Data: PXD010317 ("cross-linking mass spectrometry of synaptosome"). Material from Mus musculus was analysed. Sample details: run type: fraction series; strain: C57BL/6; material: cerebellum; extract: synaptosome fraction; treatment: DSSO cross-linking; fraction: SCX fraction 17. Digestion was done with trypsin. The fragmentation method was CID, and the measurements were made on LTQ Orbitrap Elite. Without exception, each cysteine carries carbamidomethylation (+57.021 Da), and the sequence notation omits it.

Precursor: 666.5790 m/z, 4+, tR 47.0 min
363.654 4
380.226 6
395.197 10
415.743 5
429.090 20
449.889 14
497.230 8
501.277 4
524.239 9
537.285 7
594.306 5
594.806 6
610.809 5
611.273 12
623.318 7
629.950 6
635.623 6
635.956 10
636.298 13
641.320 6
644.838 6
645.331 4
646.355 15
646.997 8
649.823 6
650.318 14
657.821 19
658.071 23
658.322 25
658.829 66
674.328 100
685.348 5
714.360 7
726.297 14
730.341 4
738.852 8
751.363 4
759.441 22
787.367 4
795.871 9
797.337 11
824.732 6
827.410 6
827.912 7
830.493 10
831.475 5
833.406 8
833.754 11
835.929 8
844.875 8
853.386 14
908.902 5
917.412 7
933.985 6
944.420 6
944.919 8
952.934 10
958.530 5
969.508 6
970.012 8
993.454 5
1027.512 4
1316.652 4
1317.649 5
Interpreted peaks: y(3) (395.197), y(4) (524.239), y(5) (611.273), y(6) (726.297), y(6) 2+ (363.654), y(7) (797.337), y(9) (993.454), y(9) 2+ (497.230), y(12) 2+ (674.328), y(12) 3+ (449.889), y(13) 2+ (738.852), y(14) 2+ (795.871), y(15) 2+ (853.386), y(16) 2+ (917.412), y(17) 2+ (952.934), y(17) 3+ (635.623), b(5) (646.355), b(6) (759.441), b(6) 2+ (380.226), b(7) 2+ (415.743), b(8) (958.530), b(9) 2+ (537.285), b(10) 2+ (594.306), b(11) (1316.652), b(11) 2+ (658.829), b(14) 2+ (835.929), b(16) 2+ (933.985), b(17) 2+ (969.508), y(13)-NH3 2+ (730.341), y(14)-NH3 2+ (787.367), y(15)-NH3 2+ (844.875), y(16)-NH3 2+ (908.902), y(17)-NH3 2+ (944.420), b(11)-H2O 2+ (649.823), b(11)-NH3 2+ (650.318), b(14)-NH3 2+ (827.410), b(10) 2+ M+1 (594.806), y(17) 3+ M+1 (635.956), b(14)-NH3 2+ M+1 (827.912), y(17)-NH3 2+ M+1 (944.919), b(17) 2+ M+1 (970.012), b(11) M+1 (1317.649)
Potential peptides:
#1 KP[+15.9949]YQLIAQDNEPEKPVADSETKM[+15.9949] 0.70
Neutral mass: 2662.287 Da